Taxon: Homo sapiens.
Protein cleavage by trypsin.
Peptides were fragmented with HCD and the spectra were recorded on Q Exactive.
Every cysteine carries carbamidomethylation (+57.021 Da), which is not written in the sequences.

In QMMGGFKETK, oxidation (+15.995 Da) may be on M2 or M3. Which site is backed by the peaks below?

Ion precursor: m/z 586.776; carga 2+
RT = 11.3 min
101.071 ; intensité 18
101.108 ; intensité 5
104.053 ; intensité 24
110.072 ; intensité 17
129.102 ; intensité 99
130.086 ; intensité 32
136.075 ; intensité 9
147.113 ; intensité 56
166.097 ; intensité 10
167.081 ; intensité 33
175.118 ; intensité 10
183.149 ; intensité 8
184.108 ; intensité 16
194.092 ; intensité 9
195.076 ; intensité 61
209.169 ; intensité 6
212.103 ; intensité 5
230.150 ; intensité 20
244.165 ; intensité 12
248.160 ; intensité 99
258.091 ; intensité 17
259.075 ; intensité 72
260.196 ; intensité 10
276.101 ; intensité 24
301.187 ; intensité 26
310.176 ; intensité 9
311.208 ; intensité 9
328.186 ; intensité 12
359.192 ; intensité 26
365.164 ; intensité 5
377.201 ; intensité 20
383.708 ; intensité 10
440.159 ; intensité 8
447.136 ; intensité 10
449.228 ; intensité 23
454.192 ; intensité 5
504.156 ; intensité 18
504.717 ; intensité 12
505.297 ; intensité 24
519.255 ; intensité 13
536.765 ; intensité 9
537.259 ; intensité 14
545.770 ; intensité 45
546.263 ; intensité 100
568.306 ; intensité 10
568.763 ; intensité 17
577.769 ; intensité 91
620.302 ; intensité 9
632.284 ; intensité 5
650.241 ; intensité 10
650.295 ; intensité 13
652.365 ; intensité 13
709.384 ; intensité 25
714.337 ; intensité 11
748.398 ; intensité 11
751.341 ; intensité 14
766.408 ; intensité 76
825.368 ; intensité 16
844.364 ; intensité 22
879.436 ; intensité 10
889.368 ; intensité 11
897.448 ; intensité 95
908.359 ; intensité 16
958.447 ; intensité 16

Position of the modification: M2. Written out: QM[Oxidation]MGGFKETK. Fits M2, not M3: b2 at 276.101, y8^2+ at 449.228 and y8 at 897.448.

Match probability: 99%
Fragment annotation:
ion	m/z
y1-H2O	129.10
y2	248.16
y8	897.45
precursor-H2O^2+	577.77
y7	766.41
b2-NH3	259.08
y1	147.11
y1-NH3	130.09
y3-H2O	359.19
y6	709.38
b2	276.10
y4	505.30
immonium M	104.05
y8^2+	449.23
y3	377.20
y2-H2O	230.15
a1	101.07
b5-NH3	504.16
b2-H2O	258.09
b8-NH3	908.36
y5	652.37
b9-H2O^2+	504.72
y7-H2O	748.40
y8-H2O	879.44
b4-NH3	447.14
y7^2+	383.71
b6-H2O	650.24
immonium K	101.11
b8-H2O^2+	454.19
b2-CH4SO	212.10